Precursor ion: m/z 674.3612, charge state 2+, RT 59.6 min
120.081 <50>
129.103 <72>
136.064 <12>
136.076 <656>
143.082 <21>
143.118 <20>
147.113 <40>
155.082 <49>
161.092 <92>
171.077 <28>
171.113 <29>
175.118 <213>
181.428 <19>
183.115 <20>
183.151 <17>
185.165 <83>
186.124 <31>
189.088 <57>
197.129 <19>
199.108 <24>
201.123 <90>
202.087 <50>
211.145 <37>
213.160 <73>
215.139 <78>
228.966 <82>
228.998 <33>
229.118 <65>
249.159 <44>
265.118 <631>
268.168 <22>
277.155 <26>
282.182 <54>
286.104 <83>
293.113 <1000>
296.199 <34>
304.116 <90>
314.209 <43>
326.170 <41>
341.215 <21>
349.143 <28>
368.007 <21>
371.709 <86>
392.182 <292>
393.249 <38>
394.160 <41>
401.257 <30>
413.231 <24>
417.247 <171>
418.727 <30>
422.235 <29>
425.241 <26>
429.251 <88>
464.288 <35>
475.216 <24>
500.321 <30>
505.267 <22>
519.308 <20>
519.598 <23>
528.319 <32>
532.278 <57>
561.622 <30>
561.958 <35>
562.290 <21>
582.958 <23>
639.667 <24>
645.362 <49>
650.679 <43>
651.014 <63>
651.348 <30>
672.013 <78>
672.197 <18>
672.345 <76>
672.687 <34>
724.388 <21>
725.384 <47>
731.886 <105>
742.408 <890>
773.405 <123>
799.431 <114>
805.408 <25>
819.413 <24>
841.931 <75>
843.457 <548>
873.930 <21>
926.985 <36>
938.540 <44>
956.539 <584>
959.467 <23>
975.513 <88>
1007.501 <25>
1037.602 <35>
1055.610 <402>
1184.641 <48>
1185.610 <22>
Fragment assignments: y1 +R (175.12), y3 +IE (417.25), y4 +D (532.28), y5 +L (645.36), y6 +P (742.41), y6^2 (371.71), y7 +T (843.46), y7^2 (422.24), y8 +L (956.54), y9 +V (1055.61), y10 +E (1184.64), b2 +YE (293.11), b3 +V (392.18), b4 +L (505.27), y6-18 (724.39), y6-17 (725.38), y7-18^2 (413.23), y8-18 (938.54), y9-18 (1037.60), y9-18^2 (519.31), a2 (265.12), int TP-28 (171.11), int PL-28 (183.15), int VL-28 (185.17), int LT-18 (197.13), int TP (199.11), int EV-28 (201.12), int PL (211.15), int VL (213.16), int LT (215.14), int EV (229.12), int VLT-18 (296.20), int VLT (314.21), int PLD (326.17), imm Y (136.08)
Sequence: YEVLTPLDIER (99%)
Mods: none | Monoisotopic mass: 1346.7082 Da | Matched intensity: 71% | Bond coverage: 9 of 10 | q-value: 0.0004 | Observed mass: 1346.708 Da

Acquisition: The sample: organism: Metallosphaera javensis and Candidatus Micrarchaeota ARM-1; material: whole cells; treatment: co-culture with symbiont ARM-1. Proteins were cut into peptides with trypsin. How were the spectra acquired? On Orbitrap Exploris 480, using HCD.